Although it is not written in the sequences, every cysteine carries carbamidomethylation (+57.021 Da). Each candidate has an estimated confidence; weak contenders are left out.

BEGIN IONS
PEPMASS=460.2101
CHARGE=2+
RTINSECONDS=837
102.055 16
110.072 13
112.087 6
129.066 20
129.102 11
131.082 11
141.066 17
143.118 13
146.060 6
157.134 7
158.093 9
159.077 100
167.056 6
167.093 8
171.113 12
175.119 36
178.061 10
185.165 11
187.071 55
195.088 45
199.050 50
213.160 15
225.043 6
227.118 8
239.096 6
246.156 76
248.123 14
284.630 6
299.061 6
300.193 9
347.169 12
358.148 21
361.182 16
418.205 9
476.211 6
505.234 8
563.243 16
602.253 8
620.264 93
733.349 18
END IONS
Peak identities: 175.119 (y1), 246.156 (y2), 361.182 (y3), 476.211 (y4), 563.243 (y5), 620.264 (y6), 733.349 (y7), 187.071 (b2), 158.093 (y1-17), 602.253 (y6-18), 159.077 (a2), 143.118 (int(LG-28)), 171.113 (int(LG)), 112.087 (imm R-17)
Best match: DALGSDDAR
Confidence: near certain, 99%
Modifications: none | Cleavages seen: 7 of 8 | Measured neutral mass: 918.406 Da

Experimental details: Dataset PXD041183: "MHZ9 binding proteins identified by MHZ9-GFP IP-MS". Species of origin: Oryza sativa. The study identifies proteins that bind the rice protein MHZ9 by immunoprecipitation and mass spectrometry. Ethylene-treated etiolated seedlings expressing GFP-MHZ9 were to be compared with wild-type seedlings as negative control. Recorded for this sample: material: etiolated seedlings; treatment: ethylene; dose: 10 μL/L; time: 8 h ethylene, 2-day-old seedlings; extract: GFP-Trap immunoprecipitation. Digestion was done with trypsin. MS used: Q Exactive.